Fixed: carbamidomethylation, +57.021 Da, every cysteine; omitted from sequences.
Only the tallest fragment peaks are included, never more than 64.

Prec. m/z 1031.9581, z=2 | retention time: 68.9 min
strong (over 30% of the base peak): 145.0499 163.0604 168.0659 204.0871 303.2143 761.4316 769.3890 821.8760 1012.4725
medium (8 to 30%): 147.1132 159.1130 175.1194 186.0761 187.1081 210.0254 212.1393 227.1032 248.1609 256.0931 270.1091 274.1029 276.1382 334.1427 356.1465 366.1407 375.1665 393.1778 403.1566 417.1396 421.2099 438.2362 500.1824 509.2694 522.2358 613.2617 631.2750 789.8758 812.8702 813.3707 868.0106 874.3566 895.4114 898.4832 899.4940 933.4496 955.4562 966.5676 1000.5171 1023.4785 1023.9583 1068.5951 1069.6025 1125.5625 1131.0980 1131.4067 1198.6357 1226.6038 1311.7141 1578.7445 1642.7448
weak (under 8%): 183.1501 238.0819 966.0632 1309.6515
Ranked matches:
1. EGSFPGDM(ox)TLGGEPYAW(kyn)TK (leaning, 70%)
2. EGSFP(ox)GDMTLGGEPYAW(kyn)TK (doubtful, 20%)
The doubt is over which residue is modified.
Protein: Light harvesting complex protein (LHCP27, D7FKU2)
Organism: Ectocarpus siliculosus
Explained peaks, taking the likeliest candidate: 147.1132 (y1 +K), 248.1609 (y2 +T), 438.2362 (y3 +W(kyn)), 509.2694 (y4 +A), 769.3890 (y6 +PY), 955.4562 (y8 +GE), 1012.4725 (y9 +G), 1125.5625 (y10 +L), 1226.6038 (y11 +T), 1642.7448 (y15), 821.8760 (y15^2), 895.4114 (y16^2 +F), 274.1029 (b3 +EGS), 421.2099 (y3-17), 1309.6515 (y12-64), 1578.7445 (y15-64), 789.8758 (y15-64^2), 812.8702 (y15-18^2), 813.3707 (y15-17^2), 256.0931 (b3-18), 403.1566 (b4-18), 874.3566 (b9-64), 270.1091 (int. PGD), 522.2358 (int. PYAW(kyn)), 631.2750 (int. PGDM(ox)TL)

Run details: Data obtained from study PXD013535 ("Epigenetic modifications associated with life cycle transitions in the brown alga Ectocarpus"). organism=Ectocarpus siliculosus. The sample: strain: Ec32; material: histones from isolated nuclei; extract: acid-extracted histones, SDS-PAGE gel band, protease digest. The proteins were cleaved with trypsin. Precursors were fragmented using HCD; instrument: Q Exactive HF-X.